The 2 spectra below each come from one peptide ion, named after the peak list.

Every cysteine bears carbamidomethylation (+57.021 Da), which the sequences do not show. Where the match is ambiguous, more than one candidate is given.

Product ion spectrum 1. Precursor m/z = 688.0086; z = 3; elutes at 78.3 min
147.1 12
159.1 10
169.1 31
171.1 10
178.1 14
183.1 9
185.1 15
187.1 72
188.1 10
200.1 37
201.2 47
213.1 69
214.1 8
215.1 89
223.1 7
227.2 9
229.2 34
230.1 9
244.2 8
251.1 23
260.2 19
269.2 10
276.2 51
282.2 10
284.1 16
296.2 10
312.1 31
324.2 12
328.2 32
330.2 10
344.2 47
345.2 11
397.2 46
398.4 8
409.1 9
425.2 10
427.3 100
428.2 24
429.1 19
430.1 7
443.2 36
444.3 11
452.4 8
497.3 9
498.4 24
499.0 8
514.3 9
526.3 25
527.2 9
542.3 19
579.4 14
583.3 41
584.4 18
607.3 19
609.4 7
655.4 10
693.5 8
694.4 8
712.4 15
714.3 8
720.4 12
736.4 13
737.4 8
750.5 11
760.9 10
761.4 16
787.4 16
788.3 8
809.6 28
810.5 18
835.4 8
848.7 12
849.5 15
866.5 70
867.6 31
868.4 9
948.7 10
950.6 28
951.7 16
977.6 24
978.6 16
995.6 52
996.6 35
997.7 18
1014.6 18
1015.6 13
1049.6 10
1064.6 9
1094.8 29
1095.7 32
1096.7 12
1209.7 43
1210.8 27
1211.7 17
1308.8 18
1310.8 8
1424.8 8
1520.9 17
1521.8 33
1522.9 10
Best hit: VDIDVPDVDVEGPEWHLK
Confidence: secure
Chemical formula: C93H140N22O31; Order not fixed by the main ion series: V1-D2, P6-D7, D9-V10
Interpreted peaks: 147.1 -> y1 +K, 260.2 -> y2 +L, 397.2 -> y3 +H, 583.3 -> y4 +W, 712.4 -> y5 +E, 809.6 -> y6 +P, 866.5 -> y7 +G, 995.6 -> y8 +E, 498.4 -> y8++, 1209.7 -> y10 +DV, 1308.8 -> y11 +V, 1520.9 -> y13 +PD, 761.4 -> y13++, 215.1 -> b2 +VD, 328.2 -> b3 +I, 443.2 -> b4 +D, 542.3 -> b5 +V, 427.3 -> b8++ +PDV, 849.5 -> y7-NH3, 425.2 -> b4-H2O, 736.4 -> b7-H2O, 835.4 -> b8-H2O, 187.1 -> a2, 514.3 -> a5, 159.1 -> imm. W, 398.4 -> y3 isotope, 444.3 -> b4 isotope, 584.4 -> y4 isotope, 867.6 -> y7 isotope, 996.6 -> y8 isotope, 1210.8 -> y10 isotope

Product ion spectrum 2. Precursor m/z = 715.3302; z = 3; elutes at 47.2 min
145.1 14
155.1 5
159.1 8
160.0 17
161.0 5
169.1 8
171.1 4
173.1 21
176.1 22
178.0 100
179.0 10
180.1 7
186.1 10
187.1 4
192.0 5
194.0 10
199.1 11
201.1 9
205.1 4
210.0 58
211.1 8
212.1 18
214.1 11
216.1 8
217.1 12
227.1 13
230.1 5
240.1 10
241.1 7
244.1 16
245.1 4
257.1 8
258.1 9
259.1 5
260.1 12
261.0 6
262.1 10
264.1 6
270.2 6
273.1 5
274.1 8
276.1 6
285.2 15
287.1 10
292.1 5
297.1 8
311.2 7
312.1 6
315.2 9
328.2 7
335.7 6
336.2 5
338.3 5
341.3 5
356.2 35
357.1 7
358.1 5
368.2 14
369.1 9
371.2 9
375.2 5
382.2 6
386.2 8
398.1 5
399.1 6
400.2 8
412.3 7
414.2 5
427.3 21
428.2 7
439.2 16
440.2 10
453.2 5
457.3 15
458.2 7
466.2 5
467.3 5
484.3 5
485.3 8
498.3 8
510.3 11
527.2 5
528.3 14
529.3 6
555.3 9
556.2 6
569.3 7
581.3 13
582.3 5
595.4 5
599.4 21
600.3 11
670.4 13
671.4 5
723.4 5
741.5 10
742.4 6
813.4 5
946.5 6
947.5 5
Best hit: TAAAAAAAAAAEQEPEEAGATGQS
Confidence: probable
Chemical formula: C86H138N26O38; Order not fixed by the main ion series: T1-A2, A11-E14, P15-S24
Interpreted peaks: 946.5 -> y10, 173.1 -> b2 +TA, 244.1 -> b3 +A, 315.2 -> b4 +A, 386.2 -> b5 +A, 457.3 -> b6 +A, 528.3 -> b7 +A, 599.4 -> b8 +A, 670.4 -> b9 +A, 741.5 -> b10 +A, 217.1 -> y2-NH3, 274.1 -> y3-NH3, 375.2 -> y4-NH3, 155.1 -> b2-H2O, 297.1 -> b4-H2O, 368.2 -> b5-H2O, 439.2 -> b6-H2O, 510.3 -> b7-H2O, 581.3 -> b8-H2O, 723.4 -> b10-H2O, 145.1 -> a2, 529.3 -> b7 isotope, 582.3 -> b8-H2O isotope, 671.4 -> b9 isotope, 742.4 -> b10 isotope

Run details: Digestion was done with trypsin. Ions fragmented via HCD. Fragments were measured at unit resolution, so match them within 0.5 m/z.